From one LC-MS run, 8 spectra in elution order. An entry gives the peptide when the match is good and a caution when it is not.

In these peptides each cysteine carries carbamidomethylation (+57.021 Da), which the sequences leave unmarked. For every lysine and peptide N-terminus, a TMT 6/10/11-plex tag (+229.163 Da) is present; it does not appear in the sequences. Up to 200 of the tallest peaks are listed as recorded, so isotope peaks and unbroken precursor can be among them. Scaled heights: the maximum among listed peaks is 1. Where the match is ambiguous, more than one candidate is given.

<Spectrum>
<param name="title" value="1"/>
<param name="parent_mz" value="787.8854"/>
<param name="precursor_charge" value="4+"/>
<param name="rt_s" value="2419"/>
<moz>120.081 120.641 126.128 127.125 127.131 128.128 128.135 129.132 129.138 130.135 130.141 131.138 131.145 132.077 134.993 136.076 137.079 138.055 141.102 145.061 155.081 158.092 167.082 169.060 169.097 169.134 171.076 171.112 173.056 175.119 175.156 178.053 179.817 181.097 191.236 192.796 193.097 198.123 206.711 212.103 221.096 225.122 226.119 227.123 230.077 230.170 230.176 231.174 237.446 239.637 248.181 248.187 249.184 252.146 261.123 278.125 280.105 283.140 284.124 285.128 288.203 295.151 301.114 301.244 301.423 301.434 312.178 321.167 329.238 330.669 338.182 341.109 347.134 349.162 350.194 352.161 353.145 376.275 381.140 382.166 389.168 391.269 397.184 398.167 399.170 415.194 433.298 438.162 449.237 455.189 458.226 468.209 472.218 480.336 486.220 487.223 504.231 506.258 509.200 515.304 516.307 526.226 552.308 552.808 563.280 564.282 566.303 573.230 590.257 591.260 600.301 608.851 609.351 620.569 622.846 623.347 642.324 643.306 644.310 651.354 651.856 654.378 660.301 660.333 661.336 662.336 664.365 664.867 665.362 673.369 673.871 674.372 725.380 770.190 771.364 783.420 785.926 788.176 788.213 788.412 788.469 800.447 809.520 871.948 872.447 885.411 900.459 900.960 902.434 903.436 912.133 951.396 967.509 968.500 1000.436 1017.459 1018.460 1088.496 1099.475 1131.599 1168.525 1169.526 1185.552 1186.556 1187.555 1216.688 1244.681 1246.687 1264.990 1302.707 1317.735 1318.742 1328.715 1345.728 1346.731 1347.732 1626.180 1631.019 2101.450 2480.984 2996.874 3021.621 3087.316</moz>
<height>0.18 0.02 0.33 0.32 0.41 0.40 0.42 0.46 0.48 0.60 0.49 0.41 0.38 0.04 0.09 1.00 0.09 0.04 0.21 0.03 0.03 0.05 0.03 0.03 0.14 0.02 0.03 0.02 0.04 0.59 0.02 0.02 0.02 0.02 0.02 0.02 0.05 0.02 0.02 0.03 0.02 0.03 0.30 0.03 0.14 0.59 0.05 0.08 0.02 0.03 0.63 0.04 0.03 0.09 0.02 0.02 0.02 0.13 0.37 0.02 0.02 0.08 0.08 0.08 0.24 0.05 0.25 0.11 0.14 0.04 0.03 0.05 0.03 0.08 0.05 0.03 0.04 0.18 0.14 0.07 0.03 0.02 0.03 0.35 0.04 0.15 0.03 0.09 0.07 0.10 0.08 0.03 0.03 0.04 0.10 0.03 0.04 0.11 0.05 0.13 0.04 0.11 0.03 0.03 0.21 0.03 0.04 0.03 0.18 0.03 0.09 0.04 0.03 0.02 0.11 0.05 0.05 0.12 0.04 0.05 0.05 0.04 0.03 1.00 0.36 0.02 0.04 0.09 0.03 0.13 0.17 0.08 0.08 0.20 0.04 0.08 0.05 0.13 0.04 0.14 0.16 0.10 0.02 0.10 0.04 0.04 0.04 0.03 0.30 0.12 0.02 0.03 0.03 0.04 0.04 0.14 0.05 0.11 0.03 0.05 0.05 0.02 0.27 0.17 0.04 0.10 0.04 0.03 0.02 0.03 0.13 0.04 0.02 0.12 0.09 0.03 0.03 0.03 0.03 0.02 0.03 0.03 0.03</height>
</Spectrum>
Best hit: VADREPSFLTPQGN(+0.98)GYPADNQPGGHHR at M+1, probable
Fragment annotation:
| m/z | ion |
|---|---|
| 120.081 | F immonium |
| 126.128 | tag reporter |
| 127.125 | tag reporter |
| 127.131 | tag reporter |
| 128.128 | tag reporter |
| 128.135 | tag reporter |
| 129.132 | tag reporter |
| 129.138 | tag reporter |
| 130.135 | tag reporter |
| 130.141 | tag reporter |
| 131.138 | tag reporter |
| 131.145 | tag reporter |
| 136.076 | Y immonium |
| 137.079 | Y immonium iso1 |
| 141.102 | PA-CO internal |
| 145.061 | GN(+0.98)-CO internal |
| 155.081 | PG internal |
| 158.092 | y1-NH3 |
| 169.097 | PA internal |
| 173.056 | GN(+0.98) internal |
| 175.119 | y1 |
| 198.123 | PQ-CO internal |
| 212.103 | PGG internal |
| 225.122 | y3++ |
| 226.119 | PQ internal |
| 227.123 | PQ internal iso1 |
| 230.077 | DN internal |
| 230.170 | intact tag |
| 231.174 | intact tag iso1 |
| 261.123 | YP internal |
| 283.140 | PQG internal |
| 284.124 | PAD internal |
| 285.128 | PAD internal iso1 |
| 295.151 | y2-NH3 |
| 301.114 | QGN(+0.98) internal |
| 301.244 | a1 |
| 312.178 | y2 |
| 329.238 | b1 |
| 330.669 | y6++ |
| 349.162 | PGGH internal |
| 389.168 | GGHH internal |
| 397.184 | NQPG internal |
| 398.167 | PQGN(+0.98) internal |
| 399.170 | PQGN(+0.98) internal iso1 |
| 449.237 | y3 |
| 455.189 | DNQP internal |
| 472.218 | ADRE internal |
| 486.220 | PGGHH internal |
| 487.223 | PGGHH internal iso1 |
| 506.258 | y4 |
| 515.304 | b3 |
| 516.307 | b3 iso1 |
| 526.226 | PADNQ internal |
| 563.280 | y5 |
| 564.282 | y5 iso1 |
| 566.303 | b8++ |
| 622.846 | b9++ |
| 623.347 | b9++ iso1 |
| 643.306 | y6-NH3 |
| 644.310 | y6-NH3 iso1 |
| 654.378 | b4-NH3 |
| 660.333 | y6 |
| 661.336 | y6 iso1 |
| 662.336 | y6 iso2 |
| 664.365 | b10-H2O++ |
| 664.867 | b10-H2O++ iso1 |
| 673.369 | b10++ |
| 673.871 | b10++ iso1 |
| 674.372 | b10++ iso2 |
| 771.364 | y7-NH3 |
| 783.420 | b5-NH3 |
| 785.926 | b12++ |
| 800.447 | b5 |
| 871.948 | b14++ |
| 872.447 | b14++ iso1 |
| 885.411 | y8-NH3 |
| 900.459 | b15++ |
| 900.960 | b15++ iso1 |
| 902.434 | y8 |
| 903.436 | y8 iso1 |
| 967.509 | b7-NH3 |
| 1000.436 | y9-NH3 |
| 1017.459 | y9 |
| 1018.460 | y9 iso1 |
| 1088.496 | y10 |
| 1131.599 | b8 |
| 1168.525 | y11-NH3 |
| 1169.526 | y11-NH3 iso1 |
| 1185.552 | y11 |
| 1186.556 | y11 iso1 |
| 1187.555 | y11 iso2 |
| 1216.688 | a9 |
| 1244.681 | b9 |
| 1317.735 | a10 |
| 1318.742 | a10 iso1 |
| 1328.715 | b10-NH3 |
| 1345.728 | b10 |
| 1346.731 | b10 iso1 |
| 1347.732 | b10 iso2 |

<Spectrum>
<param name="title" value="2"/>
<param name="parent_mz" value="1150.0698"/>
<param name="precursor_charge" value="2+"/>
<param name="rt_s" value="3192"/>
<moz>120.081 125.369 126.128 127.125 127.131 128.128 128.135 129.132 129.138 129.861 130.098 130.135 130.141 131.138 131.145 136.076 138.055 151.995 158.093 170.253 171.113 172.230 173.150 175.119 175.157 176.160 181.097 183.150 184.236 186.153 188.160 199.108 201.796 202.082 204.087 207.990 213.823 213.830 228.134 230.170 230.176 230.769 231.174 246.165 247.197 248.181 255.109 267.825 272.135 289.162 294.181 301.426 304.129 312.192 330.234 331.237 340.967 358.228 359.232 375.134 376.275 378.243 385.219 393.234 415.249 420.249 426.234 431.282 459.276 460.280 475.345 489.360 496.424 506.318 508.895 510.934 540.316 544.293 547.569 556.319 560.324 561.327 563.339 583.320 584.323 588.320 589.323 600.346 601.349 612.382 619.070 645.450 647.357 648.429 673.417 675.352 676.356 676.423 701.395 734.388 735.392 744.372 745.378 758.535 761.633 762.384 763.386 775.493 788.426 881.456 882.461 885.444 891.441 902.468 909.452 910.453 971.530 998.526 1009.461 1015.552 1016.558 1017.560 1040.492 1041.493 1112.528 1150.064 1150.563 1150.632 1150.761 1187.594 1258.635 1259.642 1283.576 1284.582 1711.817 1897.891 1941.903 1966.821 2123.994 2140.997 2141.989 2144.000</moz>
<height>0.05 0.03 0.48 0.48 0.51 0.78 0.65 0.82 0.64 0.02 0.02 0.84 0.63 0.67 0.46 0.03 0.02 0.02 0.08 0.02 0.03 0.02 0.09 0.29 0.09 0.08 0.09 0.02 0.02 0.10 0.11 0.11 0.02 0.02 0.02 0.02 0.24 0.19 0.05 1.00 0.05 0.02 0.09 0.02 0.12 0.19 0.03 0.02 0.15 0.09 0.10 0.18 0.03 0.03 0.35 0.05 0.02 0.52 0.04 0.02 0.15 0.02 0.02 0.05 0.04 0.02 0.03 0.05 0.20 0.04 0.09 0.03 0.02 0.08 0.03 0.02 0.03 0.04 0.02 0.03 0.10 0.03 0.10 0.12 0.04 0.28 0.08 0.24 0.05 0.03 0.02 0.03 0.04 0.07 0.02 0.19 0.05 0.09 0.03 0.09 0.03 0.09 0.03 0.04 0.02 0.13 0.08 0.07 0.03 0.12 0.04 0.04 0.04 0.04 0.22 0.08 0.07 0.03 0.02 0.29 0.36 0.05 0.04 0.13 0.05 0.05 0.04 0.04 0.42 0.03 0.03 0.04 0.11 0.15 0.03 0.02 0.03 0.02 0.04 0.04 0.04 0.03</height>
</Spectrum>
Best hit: QTESSFMAGDINSTPTLNR at M+1, confident
Fragment annotation:
| m/z | ion |
|---|---|
| 120.081 | F immonium |
| 126.128 | tag reporter |
| 127.125 | tag reporter |
| 127.131 | tag reporter |
| 128.128 | tag reporter |
| 128.135 | tag reporter |
| 129.132 | tag reporter |
| 129.138 | tag reporter |
| 130.135 | tag reporter |
| 130.141 | tag reporter |
| 131.138 | tag reporter |
| 131.145 | tag reporter |
| 158.093 | y1-NH3 |
| 171.113 | TP-CO internal |
| 175.119 | y1 |
| 181.097 | TP-H2O internal |
| 199.108 | TP internal |
| 202.082 | NS internal |
| 228.134 | IN internal |
| 230.170 | intact tag |
| 231.174 | intact tag iso1 |
| 272.135 | y2-NH3 |
| 289.162 | y2 |
| 294.181 | PTL-H2O internal |
| 312.192 | PTL internal |
| 330.234 | a1 |
| 331.237 | a1 iso1 |
| 358.228 | b1 |
| 359.232 | b1 iso1 |
| 375.134 | MAGD internal |
| 385.219 | y3-NH3 |
| 426.234 | PTLN internal |
| 431.282 | a2 |
| 459.276 | b2 |
| 460.280 | b2 iso1 |
| 560.324 | a3 |
| 561.327 | a3 iso1 |
| 583.320 | y5-NH3 |
| 584.323 | y5-NH3 iso1 |
| 588.320 | b3 |
| 589.323 | b3 iso1 |
| 600.346 | y5 |
| 601.349 | y5 iso1 |
| 647.357 | a4 |
| 675.352 | b4 |
| 676.356 | b4 iso1 |
| 701.395 | y6 |
| 734.388 | a5 |
| 735.392 | a5 iso1 |
| 744.372 | b5-H2O |
| 745.378 | b5-H2O iso1 |
| 762.384 | b5 |
| 763.386 | b5 iso1 |
| 788.426 | y7 |
| 881.456 | a6 |
| 882.461 | a6 iso1 |
| 885.444 | y8-NH3 |
| 891.441 | b6-H2O |
| 902.468 | y8 |
| 909.452 | b6 |
| 910.453 | b6 iso1 |
| 998.526 | y9-NH3 |
| 1015.552 | y9 |
| 1016.558 | y9 iso1 |
| 1017.560 | y9 iso2 |
| 1040.492 | b7 |
| 1041.493 | b7 iso1 |
| 1187.594 | y11 |
| 1258.635 | y12 |
| 1259.642 | y12 iso1 |
| 1283.576 | b10 |
| 1284.582 | b10 iso1 |
| 2123.994 | b18 |

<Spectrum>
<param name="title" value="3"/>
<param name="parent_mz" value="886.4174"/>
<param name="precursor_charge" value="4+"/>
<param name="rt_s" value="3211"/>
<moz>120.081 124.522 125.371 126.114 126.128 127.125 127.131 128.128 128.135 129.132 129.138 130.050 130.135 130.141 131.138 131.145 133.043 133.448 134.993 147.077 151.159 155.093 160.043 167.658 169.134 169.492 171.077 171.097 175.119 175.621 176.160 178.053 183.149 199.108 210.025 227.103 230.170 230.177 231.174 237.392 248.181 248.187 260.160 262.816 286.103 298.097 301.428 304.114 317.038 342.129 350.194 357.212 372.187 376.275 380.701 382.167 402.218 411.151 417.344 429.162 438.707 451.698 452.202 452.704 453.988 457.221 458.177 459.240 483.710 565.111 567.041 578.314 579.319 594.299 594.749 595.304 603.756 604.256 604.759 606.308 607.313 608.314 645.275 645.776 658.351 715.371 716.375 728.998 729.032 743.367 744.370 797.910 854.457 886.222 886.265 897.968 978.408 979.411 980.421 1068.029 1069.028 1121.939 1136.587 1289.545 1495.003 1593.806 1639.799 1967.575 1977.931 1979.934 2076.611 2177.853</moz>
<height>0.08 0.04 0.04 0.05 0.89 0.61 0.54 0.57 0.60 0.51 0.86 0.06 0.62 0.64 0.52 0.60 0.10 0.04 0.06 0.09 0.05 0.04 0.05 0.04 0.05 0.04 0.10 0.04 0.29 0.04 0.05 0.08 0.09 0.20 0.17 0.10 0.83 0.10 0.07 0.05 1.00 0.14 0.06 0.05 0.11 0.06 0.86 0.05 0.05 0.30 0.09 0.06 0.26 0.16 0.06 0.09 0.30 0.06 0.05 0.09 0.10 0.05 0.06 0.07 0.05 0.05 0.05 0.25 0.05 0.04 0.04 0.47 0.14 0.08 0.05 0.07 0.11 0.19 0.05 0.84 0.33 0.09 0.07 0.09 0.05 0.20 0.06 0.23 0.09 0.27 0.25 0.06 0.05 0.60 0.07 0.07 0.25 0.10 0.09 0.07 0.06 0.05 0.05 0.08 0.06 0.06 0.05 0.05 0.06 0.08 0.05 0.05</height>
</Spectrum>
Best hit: GDGFHCTSDTVPEDSISGLKPCEYQQR at M+1, probable
Fragment annotation:
| m/z | ion |
|---|---|
| 120.081 | F immonium |
| 126.128 | tag reporter |
| 127.125 | tag reporter |
| 127.131 | tag reporter |
| 128.128 | tag reporter |
| 128.135 | tag reporter |
| 129.132 | tag reporter |
| 129.138 | tag reporter |
| 130.135 | tag reporter |
| 130.141 | tag reporter |
| 131.138 | tag reporter |
| 131.145 | tag reporter |
| 133.043 | C(cam) immonium |
| 175.119 | y1 |
| 230.170 | intact tag |
| 231.174 | intact tag iso1 |
| 286.103 | TSD-H2O internal |
| 304.114 | TSD internal |
| 342.129 | PED internal |
| 372.187 | b5++ |
| 402.218 | b2 |
| 429.162 | PEDS internal |
| 452.202 | b6++ |
| 452.704 | b6++ iso1 |
| 459.240 | b3 |
| 578.314 | a4 |
| 579.319 | a4 iso1 |
| 594.299 | y4 |
| 594.749 | b9-H2O++ |
| 595.304 | y4 iso1 |
| 603.756 | b9++ |
| 604.256 | b9++ iso1 |
| 604.759 | b9++ iso2 |
| 606.308 | b4 |
| 607.313 | b4 iso1 |
| 608.314 | b4 iso2 |
| 645.275 | b10-H2O++ |
| 645.776 | b10-H2O++ iso1 |
| 715.371 | a5 |
| 716.375 | a5 iso1 |
| 743.367 | b5 |
| 744.370 | b5 iso1 |
| 797.910 | y11++ |
| 854.457 | y12++ |
| 897.968 | y13++ |
| 1289.545 | b10-H2O |

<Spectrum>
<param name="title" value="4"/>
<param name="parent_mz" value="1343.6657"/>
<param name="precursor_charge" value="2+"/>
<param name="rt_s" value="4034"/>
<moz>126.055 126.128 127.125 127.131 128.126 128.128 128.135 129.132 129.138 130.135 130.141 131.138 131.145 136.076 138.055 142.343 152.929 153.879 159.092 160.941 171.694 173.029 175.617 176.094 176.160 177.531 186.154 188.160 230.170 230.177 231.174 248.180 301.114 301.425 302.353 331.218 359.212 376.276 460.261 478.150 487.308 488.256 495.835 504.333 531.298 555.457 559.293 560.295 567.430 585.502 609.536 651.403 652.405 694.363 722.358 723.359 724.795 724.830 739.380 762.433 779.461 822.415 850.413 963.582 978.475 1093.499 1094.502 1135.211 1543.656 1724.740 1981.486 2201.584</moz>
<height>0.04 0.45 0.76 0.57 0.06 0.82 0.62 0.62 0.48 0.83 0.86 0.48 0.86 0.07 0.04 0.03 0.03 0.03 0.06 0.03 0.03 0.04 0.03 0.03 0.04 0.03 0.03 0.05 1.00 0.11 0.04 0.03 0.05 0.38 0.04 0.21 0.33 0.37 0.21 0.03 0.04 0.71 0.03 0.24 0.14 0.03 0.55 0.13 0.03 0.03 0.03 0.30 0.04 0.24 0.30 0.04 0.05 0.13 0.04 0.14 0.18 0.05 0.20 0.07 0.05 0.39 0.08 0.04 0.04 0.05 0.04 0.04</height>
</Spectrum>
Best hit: EEAYQQDWSQNN(+0.98)ALQFQK, possible or EEAYQQDWSQN(+0.98)NALQFQK, unlikely or EEAYQQDWSQNNALQFQK at M+1, unlikely or EEAYQQDWSQ(+0.98)NNALQFQK, unlikely
The 1 Da shift has two readings: isotope or deamidation.
Fragment annotation (top candidate):
| m/z | ion |
|---|---|
| 126.128 | tag reporter |
| 127.125 | tag reporter |
| 127.131 | tag reporter |
| 128.126 | tag reporter |
| 128.128 | tag reporter |
| 128.135 | tag reporter |
| 129.132 | tag reporter |
| 129.138 | tag reporter |
| 130.135 | tag reporter |
| 130.141 | tag reporter |
| 131.138 | tag reporter |
| 131.145 | tag reporter |
| 136.076 | Y immonium |
| 159.092 | W immonium |
| 230.170 | intact tag |
| 231.174 | intact tag iso1 |
| 301.114 | NN(+0.98)A internal |
| 331.218 | a1 |
| 359.212 | b1 |
| 376.276 | y1 |
| 460.261 | a2 |
| 487.308 | y2-NH3 |
| 488.256 | b2 |
| 504.333 | y2 |
| 531.298 | a3 |
| 559.293 | b3 |
| 560.295 | b3 iso1 |
| 651.403 | y3 |
| 652.405 | y3 iso1 |
| 694.363 | a4 |
| 722.358 | b4 |
| 723.359 | b4 iso1 |
| 762.433 | y4-NH3 |
| 779.461 | y4 |
| 822.415 | a5 |
| 850.413 | b5 |
| 963.582 | y6 |
| 978.475 | b6 |
| 1093.499 | b7 |
| 1094.502 | b7 iso1 |

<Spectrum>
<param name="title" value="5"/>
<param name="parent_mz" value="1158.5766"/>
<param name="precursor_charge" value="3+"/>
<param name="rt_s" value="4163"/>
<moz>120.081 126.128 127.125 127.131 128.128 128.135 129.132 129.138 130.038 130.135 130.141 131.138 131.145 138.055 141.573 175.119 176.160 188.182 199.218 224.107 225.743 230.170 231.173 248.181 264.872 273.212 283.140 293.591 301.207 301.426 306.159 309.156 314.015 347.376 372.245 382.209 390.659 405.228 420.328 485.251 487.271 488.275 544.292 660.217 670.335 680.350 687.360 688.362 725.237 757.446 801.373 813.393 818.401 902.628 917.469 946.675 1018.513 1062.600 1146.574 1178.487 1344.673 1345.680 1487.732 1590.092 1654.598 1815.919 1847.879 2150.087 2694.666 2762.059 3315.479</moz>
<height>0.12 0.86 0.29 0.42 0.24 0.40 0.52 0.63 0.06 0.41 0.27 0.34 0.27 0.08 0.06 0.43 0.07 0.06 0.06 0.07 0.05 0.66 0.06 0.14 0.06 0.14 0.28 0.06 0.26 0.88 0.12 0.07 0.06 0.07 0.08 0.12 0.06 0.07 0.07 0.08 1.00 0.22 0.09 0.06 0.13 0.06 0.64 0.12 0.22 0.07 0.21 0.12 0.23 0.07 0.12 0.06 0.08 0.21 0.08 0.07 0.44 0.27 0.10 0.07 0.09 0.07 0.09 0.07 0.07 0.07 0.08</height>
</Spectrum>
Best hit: AADGPGDRFIIGESQAGEQPTQTVMPGQVMR at M+1, likely or AADGPGDRFIIGESQ(+0.98)AGEQPTQTVMPGQVMR, unlikely or AADGPGDRFIIGESQAGEQ(+0.98)PTQTVMPGQVMR, unlikely
The 1 Da shift has two readings: isotope or deamidation.
Fragment annotation (top candidate):
| m/z | ion |
|---|---|
| 120.081 | F immonium |
| 126.128 | tag reporter |
| 127.125 | tag reporter |
| 127.131 | tag reporter |
| 128.128 | tag reporter |
| 128.135 | tag reporter |
| 129.132 | tag reporter |
| 129.138 | tag reporter |
| 130.135 | tag reporter |
| 130.141 | tag reporter |
| 131.138 | tag reporter |
| 131.145 | tag reporter |
| 175.119 | y1 |
| 230.170 | intact tag |
| 231.173 | intact tag iso1 |
| 273.212 | a1 |
| 283.140 | PGQ internal |
| 301.207 | b1 |
| 306.159 | y2 |
| 372.245 | b2 |
| 382.209 | PGQV internal |
| 405.228 | y3 |
| 485.251 | b8++ |
| 487.271 | b3 |
| 488.275 | b3 iso1 |
| 544.292 | b4 |
| 670.335 | y6-NH3 |
| 680.350 | b6-H2O |
| 687.360 | y6 |
| 688.362 | y6 iso1 |
| 801.373 | y7-NH3 |
| 813.393 | b7 |
| 818.401 | y7 |
| 917.469 | y8 |
| 1018.513 | y9 |
| 1146.574 | y10 |
| 1344.673 | y12 |
| 1345.680 | y12 iso1 |

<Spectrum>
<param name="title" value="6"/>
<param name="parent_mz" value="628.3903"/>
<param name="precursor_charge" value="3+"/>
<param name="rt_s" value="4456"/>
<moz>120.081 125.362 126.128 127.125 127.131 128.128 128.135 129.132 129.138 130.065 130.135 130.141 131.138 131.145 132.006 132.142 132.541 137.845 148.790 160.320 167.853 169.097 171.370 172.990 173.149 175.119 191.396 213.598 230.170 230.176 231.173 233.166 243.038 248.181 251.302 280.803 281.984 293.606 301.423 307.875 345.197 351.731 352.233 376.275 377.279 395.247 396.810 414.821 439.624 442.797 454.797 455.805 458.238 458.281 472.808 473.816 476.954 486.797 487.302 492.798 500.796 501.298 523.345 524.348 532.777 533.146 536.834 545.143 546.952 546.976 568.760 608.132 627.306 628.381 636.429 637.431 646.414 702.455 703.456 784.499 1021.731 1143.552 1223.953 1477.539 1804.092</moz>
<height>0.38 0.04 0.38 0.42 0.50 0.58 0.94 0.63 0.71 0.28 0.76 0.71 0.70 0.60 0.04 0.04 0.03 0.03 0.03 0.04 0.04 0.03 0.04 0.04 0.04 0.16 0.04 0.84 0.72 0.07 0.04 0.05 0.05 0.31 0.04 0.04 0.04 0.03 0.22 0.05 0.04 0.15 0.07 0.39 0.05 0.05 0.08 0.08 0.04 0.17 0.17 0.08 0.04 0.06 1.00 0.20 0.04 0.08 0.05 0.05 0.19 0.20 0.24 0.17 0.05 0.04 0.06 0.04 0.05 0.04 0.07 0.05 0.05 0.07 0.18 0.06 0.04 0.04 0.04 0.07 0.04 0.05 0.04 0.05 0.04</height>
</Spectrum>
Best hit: KDSPNVFLFK at M+1, confident
Fragment annotation:
| m/z | ion |
|---|---|
| 120.081 | F immonium |
| 126.128 | tag reporter |
| 127.125 | tag reporter |
| 127.131 | tag reporter |
| 128.128 | tag reporter |
| 128.135 | tag reporter |
| 129.132 | tag reporter |
| 129.138 | tag reporter |
| 130.135 | tag reporter |
| 130.141 | tag reporter |
| 131.138 | tag reporter |
| 131.145 | tag reporter |
| 132.142 | tag reporter iso1 |
| 230.170 | intact tag |
| 231.173 | intact tag iso1 |
| 351.731 | b2++ |
| 352.233 | b2++ iso1 |
| 376.275 | y1 |
| 377.279 | y1 iso1 |
| 395.247 | b3++ |
| 458.238 | PNVF internal |
| 500.796 | b5++ |
| 501.298 | b5++ iso1 |
| 523.345 | y2 |
| 524.348 | y2 iso1 |
| 636.429 | y3 |
| 637.431 | y3 iso1 |
| 702.455 | b2 |
| 703.456 | b2 iso1 |

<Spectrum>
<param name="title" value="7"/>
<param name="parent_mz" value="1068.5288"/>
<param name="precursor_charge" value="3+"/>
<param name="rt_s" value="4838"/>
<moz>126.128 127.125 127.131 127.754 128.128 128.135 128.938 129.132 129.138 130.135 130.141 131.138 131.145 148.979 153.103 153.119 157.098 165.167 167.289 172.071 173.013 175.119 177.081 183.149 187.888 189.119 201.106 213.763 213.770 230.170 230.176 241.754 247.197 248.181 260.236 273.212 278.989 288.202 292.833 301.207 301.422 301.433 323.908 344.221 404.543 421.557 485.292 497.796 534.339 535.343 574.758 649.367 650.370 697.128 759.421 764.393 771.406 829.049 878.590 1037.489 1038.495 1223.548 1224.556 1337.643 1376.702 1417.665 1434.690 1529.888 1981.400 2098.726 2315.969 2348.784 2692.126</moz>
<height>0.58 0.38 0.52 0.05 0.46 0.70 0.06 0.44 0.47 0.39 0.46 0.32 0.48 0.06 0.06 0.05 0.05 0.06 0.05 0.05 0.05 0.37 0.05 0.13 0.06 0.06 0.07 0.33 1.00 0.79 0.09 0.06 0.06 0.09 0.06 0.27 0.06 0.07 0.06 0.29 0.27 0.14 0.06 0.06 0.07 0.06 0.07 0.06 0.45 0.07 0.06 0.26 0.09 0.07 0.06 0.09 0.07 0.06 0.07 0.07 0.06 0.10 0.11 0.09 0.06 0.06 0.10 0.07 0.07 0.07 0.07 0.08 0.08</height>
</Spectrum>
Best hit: APSERPGTSAGTLSPMPLGESGEDDVFLR at M+1, probable
Fragment annotation:
| m/z | ion |
|---|---|
| 126.128 | tag reporter |
| 127.125 | tag reporter |
| 127.131 | tag reporter |
| 128.128 | tag reporter |
| 128.135 | tag reporter |
| 129.132 | tag reporter |
| 129.138 | tag reporter |
| 130.135 | tag reporter |
| 130.141 | tag reporter |
| 131.138 | tag reporter |
| 131.145 | tag reporter |
| 175.119 | y1 |
| 230.170 | intact tag |
| 273.212 | a1 |
| 288.202 | y2 |
| 301.207 | b1 |
| 485.292 | b3 |
| 534.339 | y4 |
| 535.343 | y4 iso1 |
| 649.367 | y5 |
| 650.370 | y5 iso1 |
| 764.393 | y6 |
| 771.406 | b14++ |
| 1037.489 | y9 |
| 1038.495 | y9 iso1 |
| 1223.548 | y11 |
| 1224.556 | y11 iso1 |

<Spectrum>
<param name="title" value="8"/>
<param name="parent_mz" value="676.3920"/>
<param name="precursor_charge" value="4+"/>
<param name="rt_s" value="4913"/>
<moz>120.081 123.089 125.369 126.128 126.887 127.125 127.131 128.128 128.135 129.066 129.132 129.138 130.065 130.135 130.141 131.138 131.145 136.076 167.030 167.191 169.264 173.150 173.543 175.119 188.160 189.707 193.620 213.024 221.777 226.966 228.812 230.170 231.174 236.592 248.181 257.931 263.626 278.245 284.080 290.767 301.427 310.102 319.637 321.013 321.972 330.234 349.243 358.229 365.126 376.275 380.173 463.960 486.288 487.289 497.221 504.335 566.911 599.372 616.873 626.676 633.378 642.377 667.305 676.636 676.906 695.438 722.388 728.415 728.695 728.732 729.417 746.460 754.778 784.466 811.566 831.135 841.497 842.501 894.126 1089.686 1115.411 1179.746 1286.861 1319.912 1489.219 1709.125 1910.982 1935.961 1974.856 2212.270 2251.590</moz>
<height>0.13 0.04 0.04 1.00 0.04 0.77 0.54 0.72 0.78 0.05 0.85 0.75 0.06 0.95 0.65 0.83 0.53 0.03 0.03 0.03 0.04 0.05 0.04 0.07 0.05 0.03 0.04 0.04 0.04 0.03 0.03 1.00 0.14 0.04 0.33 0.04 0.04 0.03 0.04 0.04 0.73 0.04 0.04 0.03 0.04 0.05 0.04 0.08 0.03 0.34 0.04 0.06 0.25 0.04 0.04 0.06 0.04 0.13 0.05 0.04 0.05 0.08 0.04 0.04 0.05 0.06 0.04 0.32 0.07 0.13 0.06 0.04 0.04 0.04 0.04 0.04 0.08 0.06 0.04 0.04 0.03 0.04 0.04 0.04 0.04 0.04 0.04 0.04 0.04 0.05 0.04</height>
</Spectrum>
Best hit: QQLELLEDDKRELEQK at M+1, confident
Fragment annotation:
| m/z | ion |
|---|---|
| 126.128 | tag reporter |
| 127.125 | tag reporter |
| 127.131 | tag reporter |
| 128.128 | tag reporter |
| 128.135 | tag reporter |
| 129.132 | tag reporter |
| 129.138 | tag reporter |
| 130.135 | tag reporter |
| 130.141 | tag reporter |
| 131.138 | tag reporter |
| 131.145 | tag reporter |
| 230.170 | intact tag |
| 231.174 | intact tag iso1 |
| 330.234 | a1 |
| 358.229 | b1 |
| 376.275 | y1 |
| 486.288 | b2 |
| 487.289 | b2 iso1 |
| 504.335 | y2 |
| 599.372 | b3 |
| 633.378 | y3 |
| 728.415 | b4 |
| 729.417 | b4 iso1 |
| 746.460 | y4 |
| 841.497 | b5 |
| 842.501 | b5 iso1 |

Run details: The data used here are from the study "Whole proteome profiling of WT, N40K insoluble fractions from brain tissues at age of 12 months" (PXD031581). Organism: Mus musculus. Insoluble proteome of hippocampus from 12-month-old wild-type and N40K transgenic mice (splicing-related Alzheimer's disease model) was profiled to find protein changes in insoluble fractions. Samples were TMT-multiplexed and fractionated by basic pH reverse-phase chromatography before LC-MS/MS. The sample: run type: fraction series; material: hippocampus; time: 12 months of age; extract: RIPA-insoluble fraction (8 M urea, 2% SDS); tmt mix: wild type and N40K transgenic; fraction: 33. Digested with trypsin. MS2 spectra: HCD, acquired on Q Exactive HF.